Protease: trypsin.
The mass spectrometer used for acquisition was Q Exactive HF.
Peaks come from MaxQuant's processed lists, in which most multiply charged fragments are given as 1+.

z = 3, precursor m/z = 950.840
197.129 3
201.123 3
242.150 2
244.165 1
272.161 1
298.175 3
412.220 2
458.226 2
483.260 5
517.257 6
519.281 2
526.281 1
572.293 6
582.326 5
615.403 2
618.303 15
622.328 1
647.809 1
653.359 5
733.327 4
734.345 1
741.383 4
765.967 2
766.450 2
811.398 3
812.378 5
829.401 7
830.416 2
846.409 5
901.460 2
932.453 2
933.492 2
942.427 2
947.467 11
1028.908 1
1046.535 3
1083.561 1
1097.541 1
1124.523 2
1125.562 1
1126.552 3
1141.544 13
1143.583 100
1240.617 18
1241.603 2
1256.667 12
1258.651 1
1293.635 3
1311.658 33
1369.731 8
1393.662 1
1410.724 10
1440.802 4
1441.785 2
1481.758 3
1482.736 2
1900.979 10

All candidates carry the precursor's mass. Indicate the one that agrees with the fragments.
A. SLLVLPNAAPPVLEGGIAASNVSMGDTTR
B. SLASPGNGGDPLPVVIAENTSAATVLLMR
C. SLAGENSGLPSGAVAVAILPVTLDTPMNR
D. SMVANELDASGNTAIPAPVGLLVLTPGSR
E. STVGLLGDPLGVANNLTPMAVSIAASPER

Answer C: SLAGENSGLPSGAVAVAILPVTLDTPMNR. Series b and y, matched ions: 1 for A, 2 for B, 20 for C, 0 for D and 0 for E.

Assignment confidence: 0.99
Fragment annotation: 517.257 -> y_4, 618.303 -> y_5, 733.327 -> y_6, 846.409 -> y_7, 947.467 -> y_8, 1046.535 -> y_9, 1143.583 -> y_10, 572.293 -> y_10 2+, 1256.667 -> y_11, 1369.731 -> y_12, 1440.802 -> y_13, 201.123 -> b_2, 272.161 -> b_3, 458.226 -> b_5, 829.401 -> b_9, 1141.544 -> b_13, 1240.617 -> b_14, 1311.658 -> b_15, 1410.724 -> b_16, 1481.758 -> b_17, 1125.562 -> y_10-H2O, 1126.552 -> y_10-NH3, 811.398 -> b_9-H2O, 812.378 -> b_9-NH3, 1124.523 -> b_13-NH3, 1293.635 -> b_15-H2O, 244.165 -> a_3, 197.129 -> internal PV, 242.150 -> internal LAG, 298.175 -> internal LPS, 412.220 -> internal PSGAV, 483.260 -> internal PSGAVA